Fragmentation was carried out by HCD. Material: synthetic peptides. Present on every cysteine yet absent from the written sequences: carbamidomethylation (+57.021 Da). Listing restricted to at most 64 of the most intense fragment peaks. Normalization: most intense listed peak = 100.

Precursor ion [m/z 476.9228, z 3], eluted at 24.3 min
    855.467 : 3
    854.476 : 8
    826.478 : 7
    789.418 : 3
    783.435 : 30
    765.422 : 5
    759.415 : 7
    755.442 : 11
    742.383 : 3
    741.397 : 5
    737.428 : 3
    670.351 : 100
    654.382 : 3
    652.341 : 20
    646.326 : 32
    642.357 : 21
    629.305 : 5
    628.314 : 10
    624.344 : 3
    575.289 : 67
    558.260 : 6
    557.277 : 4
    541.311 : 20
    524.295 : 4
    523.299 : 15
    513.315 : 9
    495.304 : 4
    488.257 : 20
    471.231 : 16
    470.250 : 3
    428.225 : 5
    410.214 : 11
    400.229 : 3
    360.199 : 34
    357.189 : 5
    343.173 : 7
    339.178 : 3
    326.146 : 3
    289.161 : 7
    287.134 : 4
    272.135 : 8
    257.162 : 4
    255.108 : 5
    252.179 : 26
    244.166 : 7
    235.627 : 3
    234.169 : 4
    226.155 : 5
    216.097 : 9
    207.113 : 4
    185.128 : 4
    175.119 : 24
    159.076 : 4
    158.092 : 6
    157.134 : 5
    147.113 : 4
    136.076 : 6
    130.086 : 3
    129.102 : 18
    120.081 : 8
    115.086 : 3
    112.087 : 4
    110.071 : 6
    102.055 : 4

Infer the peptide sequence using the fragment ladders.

Converting the precursor at m/z 476.9228 (3+) to neutral mass gives 1427.747 Da.

y series from the C-terminal end, starting value H2O + H+ (19.018):
y1 175.119: +156.101 = R
y2 289.161: +114.042 = N
y3 360.199: +71.038 = A
y4 488.257: +128.058 = Q
y5 575.289: +87.032 = S
y6 646.326: +71.037 = A
y7 759.415: +113.089 = L/I
Gap between the last y ion and the whole peptide (MH+): 669.34 = a gap that this step does not resolve

For the b series, read from the N-terminus and start from a proton (1.007):
b? 357.189: +356.182 = a gap that this step does not resolve
b? 428.225: +71.036 = A
b? 541.311: +113.086 = L/I
b? 670.351: +129.040 = E
b? 783.435: +113.084 = L/I
b? 854.476: +71.041 = A

Together the steps give {356.182}ALELASQANR, with each open stretch written as its mass. Read L as L or I.

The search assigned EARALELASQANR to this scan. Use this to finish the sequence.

356.182: EAR, 356.181 by calculation
The whole peptide comes to 1427.748 Da, against 1427.747 measured.

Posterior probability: 99%
Identified fragments: y1 = 175.119 | y2 = 289.161 | y3 = 360.199 | y4 = 488.257 | y5 = 575.289 | y6 = 646.326 | y7 = 759.415 | b3 = 357.189 | b4 = 428.225 | b5 = 541.311 | b6 = 670.351 | b7 = 783.435 | b8 = 854.476 | y1-NH3 = 158.092 | y2-NH3 = 272.135 | y3-NH3 = 343.173 | y4-H2O = 470.250 | y4-NH3 = 471.231 | y5-H2O = 557.277 | y5-NH3 = 558.260 | y6-H2O = 628.314 | y6-NH3 = 629.305 | y7-H2O = 741.397 | y7-NH3 = 742.383 | b3-H2O = 339.178 | b4-H2O = 410.214 | b5-H2O = 523.299 | b6-H2O = 652.341 | b7-H2O = 765.422 | a1 = 102.055 | a4 = 400.229 | a5 = 513.315 | a6 = 642.357 | a7 = 755.442 | a8 = 826.478 | internal AL-CO = 157.134 | internal AS = 159.076 | internal AL = 185.128 | internal SQ = 216.097 | internal ASQ = 287.134 | Imm-R-NH3 = 112.087